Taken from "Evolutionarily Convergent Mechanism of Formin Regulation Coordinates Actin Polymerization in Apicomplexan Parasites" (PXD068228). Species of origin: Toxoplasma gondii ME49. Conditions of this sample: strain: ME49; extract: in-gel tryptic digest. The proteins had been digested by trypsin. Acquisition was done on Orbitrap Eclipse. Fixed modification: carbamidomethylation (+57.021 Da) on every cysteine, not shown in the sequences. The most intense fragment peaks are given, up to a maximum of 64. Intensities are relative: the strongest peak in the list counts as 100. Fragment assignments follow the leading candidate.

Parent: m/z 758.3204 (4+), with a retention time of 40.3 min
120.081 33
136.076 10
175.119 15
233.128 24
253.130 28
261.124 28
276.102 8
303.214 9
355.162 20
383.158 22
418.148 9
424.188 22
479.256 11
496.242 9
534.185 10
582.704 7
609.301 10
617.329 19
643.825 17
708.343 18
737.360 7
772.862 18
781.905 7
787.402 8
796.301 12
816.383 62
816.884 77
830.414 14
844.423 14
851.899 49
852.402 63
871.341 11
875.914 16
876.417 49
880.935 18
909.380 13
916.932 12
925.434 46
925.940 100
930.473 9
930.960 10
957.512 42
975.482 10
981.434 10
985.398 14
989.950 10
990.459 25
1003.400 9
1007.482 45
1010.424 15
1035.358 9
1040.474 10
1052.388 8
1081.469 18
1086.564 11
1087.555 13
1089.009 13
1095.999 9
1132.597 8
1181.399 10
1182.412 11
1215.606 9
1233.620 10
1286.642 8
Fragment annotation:
175.119: y1
303.214: y2
617.329: y5
957.512: y8
479.256: y8^2
1086.564: y9
1215.606: y10
1286.642: y11
643.825: y11^2
708.343: y12^2
772.862: y13^2
816.383: y14^2
851.899: y15^2
925.434: y16^2
989.950: y17^2
1040.474: y18^2
276.102: b3
534.185: b5
1181.399: b10
916.932: y16-NH3^2
981.434: y17-NH3^2
1095.999: y19-NH3^2
1035.358: b9-NH3
120.081: Imm-F
816.884: y14^2 iso1
852.402: y15^2 iso1
925.940: y16^2 iso1
1182.412: b10 iso1
Interpretation: SGMEECEQTEFASEEAEEPKDNAEKR
Posterior probability: 0.99
Theoretical neutral mass: 3029.2502 Da
Explained intensity: 55%
Backbone bonds with an ion: 16 of 25
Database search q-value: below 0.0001
Observed mass: 3029.252 Da
Residues whose order the peaks leave open: S1-M3, C6-Q8, P19-D21, N22-E24